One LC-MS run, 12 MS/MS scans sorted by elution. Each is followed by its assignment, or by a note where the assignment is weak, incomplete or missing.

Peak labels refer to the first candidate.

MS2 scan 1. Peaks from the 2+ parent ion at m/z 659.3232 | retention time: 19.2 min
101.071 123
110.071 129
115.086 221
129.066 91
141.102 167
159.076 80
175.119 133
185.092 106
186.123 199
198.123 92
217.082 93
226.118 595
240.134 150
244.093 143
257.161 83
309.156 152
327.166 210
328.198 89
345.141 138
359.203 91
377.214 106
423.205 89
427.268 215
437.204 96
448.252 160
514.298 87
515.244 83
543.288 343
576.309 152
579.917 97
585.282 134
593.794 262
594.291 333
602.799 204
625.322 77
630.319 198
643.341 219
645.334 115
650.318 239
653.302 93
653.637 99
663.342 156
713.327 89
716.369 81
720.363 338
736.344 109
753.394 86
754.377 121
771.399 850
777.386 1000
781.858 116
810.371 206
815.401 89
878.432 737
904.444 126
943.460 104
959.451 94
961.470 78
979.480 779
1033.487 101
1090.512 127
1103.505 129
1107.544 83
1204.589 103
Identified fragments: y(1) +R 175.12 | y(3) +PS 359.20 | y(7) 645.33 | y(8) +A 716.37 | y(10) +ST 904.44 | y(11) +E[+57.0215] 1090.51 | b(10) 959.45 | a(1) 101.07 | precursor-H2O++ 650.32
Candidate peptides:
  QVE[+57.0215]STASAAGPSR (0.30)

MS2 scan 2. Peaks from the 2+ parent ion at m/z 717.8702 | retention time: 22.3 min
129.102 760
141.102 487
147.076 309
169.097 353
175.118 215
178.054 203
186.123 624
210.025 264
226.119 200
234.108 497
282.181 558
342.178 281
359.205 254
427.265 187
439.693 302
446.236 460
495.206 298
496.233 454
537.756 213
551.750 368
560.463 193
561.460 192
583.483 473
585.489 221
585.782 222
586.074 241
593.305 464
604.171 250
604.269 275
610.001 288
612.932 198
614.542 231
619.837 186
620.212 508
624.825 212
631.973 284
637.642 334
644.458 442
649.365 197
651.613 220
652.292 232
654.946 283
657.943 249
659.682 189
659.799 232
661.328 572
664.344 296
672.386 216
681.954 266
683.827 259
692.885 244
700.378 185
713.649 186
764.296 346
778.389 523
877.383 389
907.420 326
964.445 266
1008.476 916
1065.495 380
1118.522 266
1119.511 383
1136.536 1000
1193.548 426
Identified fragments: y(1) +R 175.12 | y(3) +PS 359.21 | y(4) +S 446.24 | y(5) +F 593.31 | y(6) +A 664.34 | y(7) +N 778.39 | y(8) +E 907.42 | y(9) +T 1008.48 | y(10) +Q 1136.54 | y(11)++ +K[+57.0215] 661.33 | b(3) +LK[+57.0215]Q 427.27 | y(3)-NH3 342.18 | y(9)-NH3++ 496.23 | y(10)-H2O 1118.52 | y(10)-NH3 1119.51 | b(2)-NH3 282.18
Candidate peptides:
  LK[+57.0215]QTENAFSPSR (0.50)
  [+57.0215]-LKQTENAFSPSR (0.20)
The fragments leave the site open.

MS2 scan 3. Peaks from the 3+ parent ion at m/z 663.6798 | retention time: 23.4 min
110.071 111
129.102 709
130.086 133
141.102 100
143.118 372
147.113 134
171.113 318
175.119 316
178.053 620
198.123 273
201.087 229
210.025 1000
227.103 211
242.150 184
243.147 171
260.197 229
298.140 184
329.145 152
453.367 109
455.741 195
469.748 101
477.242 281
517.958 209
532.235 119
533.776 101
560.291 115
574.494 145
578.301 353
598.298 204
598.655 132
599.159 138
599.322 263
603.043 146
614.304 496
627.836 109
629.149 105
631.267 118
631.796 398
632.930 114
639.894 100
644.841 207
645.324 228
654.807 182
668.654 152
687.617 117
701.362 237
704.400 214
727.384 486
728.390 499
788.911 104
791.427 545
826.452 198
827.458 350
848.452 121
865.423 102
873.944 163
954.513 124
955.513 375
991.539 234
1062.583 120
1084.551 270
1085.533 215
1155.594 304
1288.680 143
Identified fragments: y(1) +K 147.11 | y(2) +L 260.20 | y(7) 704.40 | y(8) +S 791.43 | y(10) +SI 991.54 | y(11) +A 1062.58 | y(13) +PE 1288.68 | y(13)++ 644.84 | y(19)++ 873.94 | b(2) +[+57.0215]-GK 243.15 | b(8) 701.36 | b(12) 1085.53 | b(19)++ 865.42 | y(1)-H2O 129.10 | y(1)-NH3 130.09
Candidate peptides:
  [+57.0215]-GKGGVTGSPEASISGSKGDLK (0.25)
  GK[+57.0215]GGVTGSPEASISGSKGDLK (0.10)
The fragments leave the site open.

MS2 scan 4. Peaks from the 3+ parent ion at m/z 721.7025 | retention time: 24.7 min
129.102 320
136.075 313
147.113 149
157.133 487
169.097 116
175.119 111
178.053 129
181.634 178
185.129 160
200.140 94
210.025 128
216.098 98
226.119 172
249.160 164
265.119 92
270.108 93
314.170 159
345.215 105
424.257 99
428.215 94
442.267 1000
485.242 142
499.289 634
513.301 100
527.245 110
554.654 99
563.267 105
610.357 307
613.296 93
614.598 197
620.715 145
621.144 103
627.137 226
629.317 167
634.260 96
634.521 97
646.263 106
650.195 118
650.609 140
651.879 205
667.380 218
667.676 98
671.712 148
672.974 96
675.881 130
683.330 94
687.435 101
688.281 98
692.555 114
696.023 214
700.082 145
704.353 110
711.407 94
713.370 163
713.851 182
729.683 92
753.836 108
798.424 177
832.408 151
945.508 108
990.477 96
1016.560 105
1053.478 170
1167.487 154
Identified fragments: y(1) +K 147.11 | y(3) +PT 345.22 | y(4) +P 442.27 | y(5) +A 513.30 | y(6) +P 610.36 | y(7) +T 711.41 | y(8) +S 798.42 | b(2) +AL 185.13 | b(13)++ 683.33 | y(1)-H2O 129.10 | y(4)-H2O 424.26 | a(2) 157.13 | int(PDKS) 428.22
Candidate peptides:
  ALPDKSPPSSAE[+57.0215]QSTPAPPTK (0.15)
  ALPD[+57.0215]KSPPSSAEQSTPAPPTK (0.15)
  ALPDK[+57.0215]SPPSSAEQSTPAPPTK (0.05)
The fragments leave the site open.

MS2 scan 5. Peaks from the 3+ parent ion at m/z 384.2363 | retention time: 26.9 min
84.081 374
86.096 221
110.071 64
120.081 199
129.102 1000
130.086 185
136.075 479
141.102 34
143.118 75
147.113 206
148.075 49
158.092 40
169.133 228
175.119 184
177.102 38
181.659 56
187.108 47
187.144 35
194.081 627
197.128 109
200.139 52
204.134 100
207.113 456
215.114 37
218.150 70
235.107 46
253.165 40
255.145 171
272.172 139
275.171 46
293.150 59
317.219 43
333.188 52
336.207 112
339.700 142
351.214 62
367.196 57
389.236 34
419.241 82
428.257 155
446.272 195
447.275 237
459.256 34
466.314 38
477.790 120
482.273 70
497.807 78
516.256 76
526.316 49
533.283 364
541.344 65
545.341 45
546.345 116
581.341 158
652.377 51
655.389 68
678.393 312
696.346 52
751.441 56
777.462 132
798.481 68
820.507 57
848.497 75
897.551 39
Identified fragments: y(1) +K 147.11 | y(2) +A 218.15 | y(3) +V 317.22 | y(7)++ 428.26 | y(8)++ +V 477.79 | y(9)++ +P 526.32 | y(9)+++ 351.21 | b(2) +VP 197.13 | y(1)-H2O 129.10 | y(1)-NH3 130.09 | y(2)-H2O 200.14 | a(2) 169.13 | immonium K-NH3 84.08 | immonium L/I 86.10
Candidate peptides:
  VPVIRPD[+57.0215]VAK (0.65)

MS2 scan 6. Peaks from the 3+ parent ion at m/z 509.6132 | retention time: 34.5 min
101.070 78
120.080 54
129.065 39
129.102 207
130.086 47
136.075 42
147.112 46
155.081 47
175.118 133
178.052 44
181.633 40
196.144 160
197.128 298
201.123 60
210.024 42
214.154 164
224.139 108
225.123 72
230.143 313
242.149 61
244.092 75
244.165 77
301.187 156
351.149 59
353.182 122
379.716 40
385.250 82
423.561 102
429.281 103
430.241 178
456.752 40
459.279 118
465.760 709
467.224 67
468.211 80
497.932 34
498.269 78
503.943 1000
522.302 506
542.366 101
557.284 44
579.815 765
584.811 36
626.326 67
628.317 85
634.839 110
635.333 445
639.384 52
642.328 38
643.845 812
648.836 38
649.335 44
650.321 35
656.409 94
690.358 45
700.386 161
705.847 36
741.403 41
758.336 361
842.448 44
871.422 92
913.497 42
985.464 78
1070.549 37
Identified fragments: none made
Candidate peptides: none found

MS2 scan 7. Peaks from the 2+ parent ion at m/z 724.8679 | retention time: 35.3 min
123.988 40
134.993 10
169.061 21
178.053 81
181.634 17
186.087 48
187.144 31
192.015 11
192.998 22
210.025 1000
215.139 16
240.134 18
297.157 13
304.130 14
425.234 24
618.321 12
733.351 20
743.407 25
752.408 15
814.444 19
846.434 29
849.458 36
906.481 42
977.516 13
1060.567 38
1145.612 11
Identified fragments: y(8) 752.41 | y(9) +P 849.46 | y(9)++ 425.23 | y(10) +G 906.48 | y(11) +A 977.52 | y(13) +PA 1145.61 | b(2) +[+27.9949]-FQ 304.13
Candidate peptides:
  [+27.9949]-FQPAAGPPPPGAASR (0.40)

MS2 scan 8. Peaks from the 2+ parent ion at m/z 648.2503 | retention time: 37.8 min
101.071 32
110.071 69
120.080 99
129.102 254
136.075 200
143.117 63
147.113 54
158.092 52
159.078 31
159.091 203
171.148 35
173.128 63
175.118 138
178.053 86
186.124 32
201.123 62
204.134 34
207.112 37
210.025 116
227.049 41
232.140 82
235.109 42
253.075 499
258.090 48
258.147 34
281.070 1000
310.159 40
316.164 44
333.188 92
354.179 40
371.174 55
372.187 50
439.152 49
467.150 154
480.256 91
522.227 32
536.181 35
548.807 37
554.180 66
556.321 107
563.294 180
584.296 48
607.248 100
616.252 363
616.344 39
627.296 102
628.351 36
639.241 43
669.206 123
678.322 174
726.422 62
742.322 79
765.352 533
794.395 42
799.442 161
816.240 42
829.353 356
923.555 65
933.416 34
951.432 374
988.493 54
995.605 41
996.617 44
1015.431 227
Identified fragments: y(1) +R 175.12 | y(2) +G 232.14 | y(3) +T 333.19 | y(4) +F 480.26 | y(5) +M[+15.9949] 627.30 | y(6) +D 742.32 | y(7) +S 829.35 | y(8) +W 1015.43 | b(2) +C[+39.9949]H 281.07 | b(3) +W 467.15 | b(4) +S 554.18 | b(5) +D 669.21 | b(6) +M[+15.9949] 816.24 | y(1)-NH3 158.09 | y(3)-NH3 316.16 | y(5)-CH4SO 563.29 | y(6)-CH4SO 678.32 | y(7)-CH4SO 765.35 | y(8)-CH4SO 951.43 | a(2) 253.08 | a(3) 439.15 | precursor-CH4SO++ 616.25 | precursor-H2O++ 639.24 | int(TG) 159.08 | int(WSDM[+15.9949]) 536.18 | immonium H 110.07 | immonium F 120.08 | immonium W 159.09
Candidate peptides:
  C[+39.9949]HWSDM[+15.9949]FTGR (0.75)

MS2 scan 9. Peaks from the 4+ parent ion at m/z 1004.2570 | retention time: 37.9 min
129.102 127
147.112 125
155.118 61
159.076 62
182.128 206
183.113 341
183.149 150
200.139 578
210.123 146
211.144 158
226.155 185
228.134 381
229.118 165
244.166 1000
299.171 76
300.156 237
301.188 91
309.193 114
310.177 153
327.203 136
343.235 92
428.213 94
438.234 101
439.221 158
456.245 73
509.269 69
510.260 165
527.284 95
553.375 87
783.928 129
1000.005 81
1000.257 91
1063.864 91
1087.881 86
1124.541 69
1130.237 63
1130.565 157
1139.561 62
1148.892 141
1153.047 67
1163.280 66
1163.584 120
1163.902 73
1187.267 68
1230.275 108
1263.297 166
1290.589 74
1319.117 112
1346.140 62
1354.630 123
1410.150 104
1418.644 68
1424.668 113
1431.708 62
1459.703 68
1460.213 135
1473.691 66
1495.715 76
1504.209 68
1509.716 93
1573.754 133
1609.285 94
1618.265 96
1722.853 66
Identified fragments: none made
Candidate peptides: unassigned

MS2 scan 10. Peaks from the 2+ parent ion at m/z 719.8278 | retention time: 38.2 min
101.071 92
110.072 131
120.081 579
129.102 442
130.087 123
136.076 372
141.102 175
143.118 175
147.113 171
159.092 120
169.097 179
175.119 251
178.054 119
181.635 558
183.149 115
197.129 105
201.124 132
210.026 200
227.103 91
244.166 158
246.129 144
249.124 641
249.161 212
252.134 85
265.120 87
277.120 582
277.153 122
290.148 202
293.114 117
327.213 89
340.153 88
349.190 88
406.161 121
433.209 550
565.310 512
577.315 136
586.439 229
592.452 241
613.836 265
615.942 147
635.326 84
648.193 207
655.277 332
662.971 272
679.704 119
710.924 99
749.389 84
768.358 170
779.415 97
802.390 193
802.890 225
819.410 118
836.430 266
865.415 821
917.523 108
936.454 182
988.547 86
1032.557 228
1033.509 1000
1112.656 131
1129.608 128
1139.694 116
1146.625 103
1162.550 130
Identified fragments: y(1) +R 175.12 | y(2) +S[+27.9949] 290.15 | y(5) +SYD 655.28 | y(6) +L 768.36 | y(7) +P 865.42 | y(7)++ 433.21 | y(8) +A 936.45 | y(9) +P 1033.51 | y(10) +E 1162.55 | b(2) +FE 277.12 | b(3) +E 406.16 | a(2) 249.12 | int(PA-CO) 141.10 | int(PA) 169.10 | int(LS) 201.12 | int(EP) 227.10 | immonium F 120.08 | immonium Y 136.08
Candidate peptides:
  FEEPAPLSYDS[+27.9949]R (0.90)
Bond coverage: 8 of 11
Protein's organism: Mus musculus

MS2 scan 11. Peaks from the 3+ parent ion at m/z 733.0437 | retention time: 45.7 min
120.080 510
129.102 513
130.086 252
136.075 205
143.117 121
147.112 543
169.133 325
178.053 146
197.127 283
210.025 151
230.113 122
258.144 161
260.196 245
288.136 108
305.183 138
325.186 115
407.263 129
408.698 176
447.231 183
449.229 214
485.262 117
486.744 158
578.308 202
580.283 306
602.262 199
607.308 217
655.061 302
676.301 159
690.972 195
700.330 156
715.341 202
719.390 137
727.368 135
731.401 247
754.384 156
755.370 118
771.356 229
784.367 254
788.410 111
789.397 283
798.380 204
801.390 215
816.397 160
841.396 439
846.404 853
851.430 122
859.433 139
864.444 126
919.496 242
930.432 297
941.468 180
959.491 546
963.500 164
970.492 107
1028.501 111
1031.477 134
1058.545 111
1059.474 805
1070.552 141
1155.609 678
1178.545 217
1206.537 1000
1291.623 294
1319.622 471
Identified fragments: y(1) +K 147.11 | y(5) 607.31 | y(6) +F 754.38 | y(9) +STK 1070.55 | y(18)++ 963.50 | b(6) 700.33 | b(7) +A 771.36 | b(9) +AV 941.47 | b(10) +S 1028.50 | y(1)-H2O 129.10 | y(1)-NH3 130.09 | y(2)-H2O 258.14 | precursor-NH3+++ 727.37 | immonium F 120.08 | immonium Y 136.08
Candidate peptides:
  S[+27.9949]REDLAAAVSVSTKFPAYEK (0.25)
  [+27.9949]-SREDLAAAVSVSTKFPAYEK (0.05)
The fragments leave the site open.

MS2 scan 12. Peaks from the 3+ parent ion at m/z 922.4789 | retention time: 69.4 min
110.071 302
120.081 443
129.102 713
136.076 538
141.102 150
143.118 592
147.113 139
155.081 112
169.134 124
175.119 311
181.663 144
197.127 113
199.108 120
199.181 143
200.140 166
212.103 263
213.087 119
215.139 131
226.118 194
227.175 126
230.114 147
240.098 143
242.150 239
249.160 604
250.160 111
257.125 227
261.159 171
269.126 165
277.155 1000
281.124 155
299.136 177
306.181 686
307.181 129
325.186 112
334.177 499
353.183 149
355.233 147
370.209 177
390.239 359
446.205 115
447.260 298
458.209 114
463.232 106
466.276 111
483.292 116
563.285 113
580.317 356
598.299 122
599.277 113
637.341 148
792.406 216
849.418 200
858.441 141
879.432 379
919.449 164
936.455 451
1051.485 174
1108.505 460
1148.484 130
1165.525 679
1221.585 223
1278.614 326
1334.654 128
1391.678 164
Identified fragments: y(1) +R 175.12 | y(3) +KY 466.28 | y(4) +N 580.32 | y(6) +PD[+57.0215] 849.42 | y(7) +S 936.46 | y(8) +D 1051.49 | y(9) +G 1108.51 | y(10) +G 1165.53 | y(11) +I 1278.61 | y(12) +L 1391.68 | b(2) +LY 277.16 | b(3) +L 390.24 | y(4)-NH3 563.29 | y(10)-NH3 1148.48 | a(2) 249.16 | int(GP) 155.08 | int(LL-CO) 199.18 | int(PN) 212.10 | int(LL) 227.18 | int(LQ) 242.15 | int(QQ) 257.13 | int(FL) 261.16 | int(GPN) 269.13 | int(PNS-H2O) 281.12 | int(PNS) 299.14 | int(LLQ) 355.23 | int(LQQ) 370.21 | int(PNSF) 446.21 | int(LLQQ) 483.29 | immonium F 120.08 | immonium Y 136.08
Candidate peptides:
  LYLLQQIGPNSFLIGGDSPD[+57.0215]NKYR (0.40)
  LYLLQQIGPNSFLIGGD[+57.0215]SPDNKYR (0.30)
The fragments leave the site open.

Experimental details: The sample material stems from Mus musculus. The sample: material: keratinocytes; genotype: Cre-inducible TurboID-MAP3K1 transgenic. Digest: trypsin. Fragment spectra were generated by HCD and measured on Orbitrap Eclipse.